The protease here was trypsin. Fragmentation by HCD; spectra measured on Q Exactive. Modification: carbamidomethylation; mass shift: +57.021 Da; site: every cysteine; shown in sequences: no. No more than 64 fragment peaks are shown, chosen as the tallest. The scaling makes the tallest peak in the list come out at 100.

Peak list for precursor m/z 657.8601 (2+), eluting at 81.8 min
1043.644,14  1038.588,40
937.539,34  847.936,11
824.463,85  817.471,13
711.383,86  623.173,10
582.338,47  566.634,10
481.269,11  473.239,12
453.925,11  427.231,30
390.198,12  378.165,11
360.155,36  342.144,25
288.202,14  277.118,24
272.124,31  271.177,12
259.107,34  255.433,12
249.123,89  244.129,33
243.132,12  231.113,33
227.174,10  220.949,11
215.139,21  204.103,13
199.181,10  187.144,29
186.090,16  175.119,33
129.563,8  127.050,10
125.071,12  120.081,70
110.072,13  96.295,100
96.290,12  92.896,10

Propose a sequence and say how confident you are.
EFTLLEFFLR
Confidence: almost certain

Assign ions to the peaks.
F immonium 120.08
y(1) 175.12
int. TL-CO 187.14
int. LL-CO 199.18
int. TL 215.14
int. LL 227.17
int. LE 243.13
a(2) 249.12
b(2)-H2O 259.11
y(2)-NH3 271.18
b(2) 277.12
y(2) 288.20
b(3)-H2O 360.16
b(3) 378.17
int. LEF 390.20
b(4)-H2O 473.24
y(4) 582.34
y(5) 711.38
y(6) 824.46
y(7) 937.54
y(8) 1038.59

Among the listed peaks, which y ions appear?
y1, y2, y4, y5, y6, y7 and y8.

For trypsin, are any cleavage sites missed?
No site was missed.

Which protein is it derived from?
Transcriptional regulatory protein CusR (cusR, P0AD00), residues 155 to 164.

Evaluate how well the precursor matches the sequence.
The calculated m/z comes out at 657.8583, for an error of +2.8 ppm.